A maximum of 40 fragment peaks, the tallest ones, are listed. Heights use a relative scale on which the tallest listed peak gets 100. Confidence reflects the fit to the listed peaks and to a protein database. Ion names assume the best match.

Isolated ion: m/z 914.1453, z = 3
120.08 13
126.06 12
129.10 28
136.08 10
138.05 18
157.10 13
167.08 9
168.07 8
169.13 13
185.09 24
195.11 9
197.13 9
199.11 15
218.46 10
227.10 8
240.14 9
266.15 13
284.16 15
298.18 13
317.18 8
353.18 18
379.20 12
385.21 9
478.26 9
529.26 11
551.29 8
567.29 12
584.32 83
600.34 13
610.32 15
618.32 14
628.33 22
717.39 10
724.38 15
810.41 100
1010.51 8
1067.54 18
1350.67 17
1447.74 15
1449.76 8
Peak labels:
mz,ion
584.32,y5
810.41,y7
1067.54,y10
1447.74,y14
724.38,y14++
185.09,b2
284.16,b3
385.21,b4
529.26,b6
628.33,b7
1010.51,b11
567.29,y5-NH3
618.32,y12-H2O++
167.08,b2-H2O
266.15,b3-H2O
610.32,b7-H2O
157.10,a2
600.34,a7
169.13,int PV-CO
195.11,int PP
197.13,int PV
199.11,int PT
227.10,int PE
298.18,int PVT
379.20,int SPPP
478.26,int PPPSV
Putative IDs:
1. SPVTSGVPTPSVSPPPSVGTVPEPPQSR	0.90
PTMs: none
Formula: C120H194N32O41
Mass error: +2.2 ppm
Share of listed intensity explained: 74%
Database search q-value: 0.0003
Measured neutral mass: 2739.414 Da
Specificity: one end was not made by the enzyme
Order not fixed by the main ion series: S1-P2, S5-G6, P8-S11, V12-P14, P15-V18, G19-V21, P22-E23, P24-R28

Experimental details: Recorded for this sample: material: conidial surface peptides (trypsin shaving); medium: potato dextrose agar. Digest: trypsin. Spectra were acquired on Q Exactive HF.